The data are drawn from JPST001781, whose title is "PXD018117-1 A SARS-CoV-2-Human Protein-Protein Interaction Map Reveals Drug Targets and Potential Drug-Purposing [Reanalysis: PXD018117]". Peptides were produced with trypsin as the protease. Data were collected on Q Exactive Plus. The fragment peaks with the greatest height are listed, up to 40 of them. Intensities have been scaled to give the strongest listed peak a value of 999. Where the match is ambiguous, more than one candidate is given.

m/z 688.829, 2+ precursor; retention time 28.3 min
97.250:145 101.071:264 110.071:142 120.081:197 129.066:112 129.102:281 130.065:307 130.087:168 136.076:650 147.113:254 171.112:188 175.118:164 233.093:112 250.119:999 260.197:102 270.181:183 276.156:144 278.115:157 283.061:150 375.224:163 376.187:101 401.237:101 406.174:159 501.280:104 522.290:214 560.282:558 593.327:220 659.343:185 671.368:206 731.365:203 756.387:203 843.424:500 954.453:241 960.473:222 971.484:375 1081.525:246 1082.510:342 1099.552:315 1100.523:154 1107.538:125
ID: NYQQSYAFVEK
Estimated probability: 0.99
Mods: none
Monoisotopic mass: 1375.6408 Da
Share of listed intensity explained: 64%
Observed mass: 1375.643 Da
Order not fixed by the main ion series: N1-Y2
Assignments:
imm Q 101.071
imm F 120.081
y1-18 129.102
y1-17 130.087
imm Y 136.076
y1 147.113
a2 250.119
y2 276.156
b2 278.115
y3 375.224
internal FVE 376.187
b3 406.174
y4 522.290
y5 593.327
y6 756.387
y7 843.424
y8-17 954.453
y8 971.484
y9-18 1081.525
y9-17 1082.510
y9 1099.552